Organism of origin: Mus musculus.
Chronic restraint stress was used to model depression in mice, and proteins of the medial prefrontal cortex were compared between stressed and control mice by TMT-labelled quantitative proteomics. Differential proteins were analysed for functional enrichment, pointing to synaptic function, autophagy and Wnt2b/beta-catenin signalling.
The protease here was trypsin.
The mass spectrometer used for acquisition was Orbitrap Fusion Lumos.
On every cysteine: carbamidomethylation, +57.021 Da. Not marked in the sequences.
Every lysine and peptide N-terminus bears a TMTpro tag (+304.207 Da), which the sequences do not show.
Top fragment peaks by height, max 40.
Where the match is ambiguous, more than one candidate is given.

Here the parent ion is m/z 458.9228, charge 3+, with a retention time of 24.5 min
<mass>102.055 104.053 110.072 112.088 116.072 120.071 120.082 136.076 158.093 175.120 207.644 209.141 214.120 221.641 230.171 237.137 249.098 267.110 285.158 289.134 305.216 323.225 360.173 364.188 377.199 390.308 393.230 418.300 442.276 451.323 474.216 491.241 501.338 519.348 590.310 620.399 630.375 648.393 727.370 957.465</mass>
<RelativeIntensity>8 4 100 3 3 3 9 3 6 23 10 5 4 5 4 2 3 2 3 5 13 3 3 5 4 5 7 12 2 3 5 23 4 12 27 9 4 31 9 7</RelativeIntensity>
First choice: LTEHVNAMR - 0.99
Modified residues: only the fixed ones
Molecular formula: C52[13C]7H100N16[15N]2O17S
Calculated monoisotopic mass: 1373.7410 Da
Error: +4.0 ppm
Explained intensity: 88%
Bonds covered: 7 of 8
Organism: Mus musculus
Neutral mass: 1373.747 Da
Residues the ladder does not order: A7-M8
Matched peaks:
imm(E): 102.055
imm(M): 104.053
imm(H): 110.072
imm(R-17): 112.088
y1-17: 158.093
y1: 175.120
internal-HV-28: 209.141
internal-VN: 214.120
internal-HV: 237.137
internal-EH-18: 249.098
internal-EH: 267.110
internal-VNA: 285.158
y2-17: 289.134
intact tag: 305.216
y3-17: 360.173
y6^2+: 364.188
y3: 377.199
a1: 390.308
b4^2+: 393.230
b1: 418.300
y4-17: 474.216
y4: 491.241
b2-18: 501.338
b2: 519.348
y5: 590.310
a3: 620.399
b3-18: 630.375
b3: 648.393
y6: 727.370
y8: 957.465